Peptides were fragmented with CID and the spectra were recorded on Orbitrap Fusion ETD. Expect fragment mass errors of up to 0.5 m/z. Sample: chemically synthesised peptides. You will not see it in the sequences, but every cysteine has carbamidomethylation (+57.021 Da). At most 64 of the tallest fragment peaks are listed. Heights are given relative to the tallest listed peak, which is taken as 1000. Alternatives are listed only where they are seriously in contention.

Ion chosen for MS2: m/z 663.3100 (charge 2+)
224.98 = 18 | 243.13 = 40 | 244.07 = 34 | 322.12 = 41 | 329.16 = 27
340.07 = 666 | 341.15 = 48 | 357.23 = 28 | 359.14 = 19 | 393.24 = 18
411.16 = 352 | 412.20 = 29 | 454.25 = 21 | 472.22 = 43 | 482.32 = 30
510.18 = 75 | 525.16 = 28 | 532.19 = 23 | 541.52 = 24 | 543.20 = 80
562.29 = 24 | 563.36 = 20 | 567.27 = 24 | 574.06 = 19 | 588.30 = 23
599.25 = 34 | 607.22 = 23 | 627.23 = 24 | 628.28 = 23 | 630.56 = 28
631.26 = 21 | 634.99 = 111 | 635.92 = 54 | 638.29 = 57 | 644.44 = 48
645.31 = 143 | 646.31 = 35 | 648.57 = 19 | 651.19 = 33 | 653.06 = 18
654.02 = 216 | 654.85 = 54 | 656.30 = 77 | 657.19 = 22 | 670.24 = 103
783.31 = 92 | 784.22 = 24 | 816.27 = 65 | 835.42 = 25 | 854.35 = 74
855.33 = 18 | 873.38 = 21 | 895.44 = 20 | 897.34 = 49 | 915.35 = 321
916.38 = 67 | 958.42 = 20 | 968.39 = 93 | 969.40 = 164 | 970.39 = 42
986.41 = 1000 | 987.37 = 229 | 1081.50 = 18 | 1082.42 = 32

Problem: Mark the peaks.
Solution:
243.13 y2
244.07 b3
322.12 y3-H2O
329.16 a4
340.07 y3
357.23 b4
411.16 y4
412.20 y4 iso1
454.25 b5-H2O
472.22 b5
510.18 y5
525.16 b6-H2O
543.20 b6
599.25 y11²⁺
634.99 y12²⁺
638.29 b7-H2O
654.02 p-H2O²⁺
656.30 b7
657.19 b7 iso1
670.24 y6
783.31 y7
784.22 y7 iso1
816.27 b8
854.35 y8
855.33 y8 iso1
897.34 b9-H2O
915.35 b9
916.38 b9 iso1
968.39 b10-H2O
969.40 y9
970.39 y9 iso1
986.41 b10
987.37 b10 iso1
1082.42 y10

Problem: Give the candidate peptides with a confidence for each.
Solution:
1. GADIDALCVAPSH | very strong, 99%

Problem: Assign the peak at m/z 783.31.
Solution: The peak at m/z 783.31 is the ion y7, which here means the last 7 residues (LCVAPSH), charge 1+.